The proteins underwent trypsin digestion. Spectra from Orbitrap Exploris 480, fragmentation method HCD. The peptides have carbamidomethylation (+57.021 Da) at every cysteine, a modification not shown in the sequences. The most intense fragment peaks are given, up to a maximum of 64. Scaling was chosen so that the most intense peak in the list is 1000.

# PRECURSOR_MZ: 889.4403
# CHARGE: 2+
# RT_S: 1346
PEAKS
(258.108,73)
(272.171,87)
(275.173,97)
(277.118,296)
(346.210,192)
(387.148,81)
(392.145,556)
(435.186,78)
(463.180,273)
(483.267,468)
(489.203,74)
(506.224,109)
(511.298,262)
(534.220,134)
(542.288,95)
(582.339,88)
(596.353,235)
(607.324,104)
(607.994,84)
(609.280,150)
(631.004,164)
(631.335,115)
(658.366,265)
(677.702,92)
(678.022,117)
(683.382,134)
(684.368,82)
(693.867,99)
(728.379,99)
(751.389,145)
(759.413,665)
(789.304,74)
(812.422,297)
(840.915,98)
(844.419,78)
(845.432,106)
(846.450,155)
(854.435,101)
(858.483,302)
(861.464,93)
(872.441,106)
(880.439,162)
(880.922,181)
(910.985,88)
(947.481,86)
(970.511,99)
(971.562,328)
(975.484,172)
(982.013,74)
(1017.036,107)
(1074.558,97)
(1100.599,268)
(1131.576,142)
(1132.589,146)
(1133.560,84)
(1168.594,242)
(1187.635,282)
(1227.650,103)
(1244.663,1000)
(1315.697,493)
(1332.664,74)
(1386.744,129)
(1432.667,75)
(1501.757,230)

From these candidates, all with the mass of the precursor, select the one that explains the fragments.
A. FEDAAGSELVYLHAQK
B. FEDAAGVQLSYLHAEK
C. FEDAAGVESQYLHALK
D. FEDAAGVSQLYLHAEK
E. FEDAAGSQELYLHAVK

Best fit: A
b and y ion matches: 21 for A, 12 for B, 12 for C, 12 for D and 13 for E.

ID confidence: 99%
Fragment ions: [(1244.663, "y11"), (759.413, "y6"), (392.145, "b3"), (1315.697, "y12"), (483.267, "y4"), (971.562, "y8"), (858.483, "y7"), (277.118, "b2"), (1187.635, "y10"), (463.180, "b4"), (1100.599, "y9"), (658.366, "y12++"), (596.353, "y5"), (1501.757, "y14"), (346.210, "y3"), (880.922, "precursor-NH3++"), (880.439, "precursor-H2O++"), (751.389, "y14++"), (534.220, "b5"), (1386.744, "y13"), (506.224, "a5"), (1227.650, "y11-NH3"), (693.867, "y13++"), (275.173, "y2"), (542.288, "y9-NH3++"), (387.148, "internal EDAA"), (435.186, "a4"), (1432.667, "b13"), (789.304, "b8-H2O"), (258.108, "internal DAA")]